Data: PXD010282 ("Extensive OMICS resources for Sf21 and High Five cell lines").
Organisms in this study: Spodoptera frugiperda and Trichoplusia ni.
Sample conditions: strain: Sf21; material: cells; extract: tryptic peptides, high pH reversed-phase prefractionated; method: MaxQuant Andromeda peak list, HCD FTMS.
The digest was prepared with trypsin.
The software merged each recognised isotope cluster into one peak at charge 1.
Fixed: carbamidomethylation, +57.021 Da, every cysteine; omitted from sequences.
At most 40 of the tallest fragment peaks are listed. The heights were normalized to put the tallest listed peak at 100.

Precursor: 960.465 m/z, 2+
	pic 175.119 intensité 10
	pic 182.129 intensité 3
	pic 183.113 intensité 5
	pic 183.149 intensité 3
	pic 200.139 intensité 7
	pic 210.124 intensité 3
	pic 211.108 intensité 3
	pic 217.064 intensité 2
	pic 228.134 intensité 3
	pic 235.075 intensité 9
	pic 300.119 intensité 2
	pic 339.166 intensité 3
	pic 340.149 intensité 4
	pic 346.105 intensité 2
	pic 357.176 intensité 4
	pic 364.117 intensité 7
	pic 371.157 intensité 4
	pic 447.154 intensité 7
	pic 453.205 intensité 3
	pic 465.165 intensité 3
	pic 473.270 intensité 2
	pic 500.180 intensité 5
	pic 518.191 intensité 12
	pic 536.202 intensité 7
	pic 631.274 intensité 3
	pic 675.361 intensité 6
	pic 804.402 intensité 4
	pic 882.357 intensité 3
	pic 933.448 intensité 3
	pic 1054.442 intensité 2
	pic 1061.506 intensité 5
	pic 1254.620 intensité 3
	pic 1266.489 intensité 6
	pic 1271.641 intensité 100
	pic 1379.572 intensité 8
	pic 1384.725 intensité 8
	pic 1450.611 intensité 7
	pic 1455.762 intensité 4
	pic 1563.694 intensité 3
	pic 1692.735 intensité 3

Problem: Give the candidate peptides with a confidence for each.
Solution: M(ox)SETAIPIQEEGCAVLR
Probability: 99%

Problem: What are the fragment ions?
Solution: y1 = 175.119, b2-H2O = 217.064, b2 = 235.075, b3-CH4SO = 300.119, b3-H2O = 346.105, b3 = 364.117, b4-H2O = 447.154, b4 = 465.165, b5-H2O = 518.191, b5 = 536.202, b6-H2O = 631.274, y6 = 675.361, y7 = 804.402, y8 = 933.448, y9 = 1061.506, y11-NH3 = 1254.620, y11 = 1271.641, y12 = 1384.725, y13 = 1455.762

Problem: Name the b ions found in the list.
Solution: b2, b3, b4 and b5.

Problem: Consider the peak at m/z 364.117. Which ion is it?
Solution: m/z: 364.117 | Ion: b3 | Description: the first 3 residues (MSE), charge 1+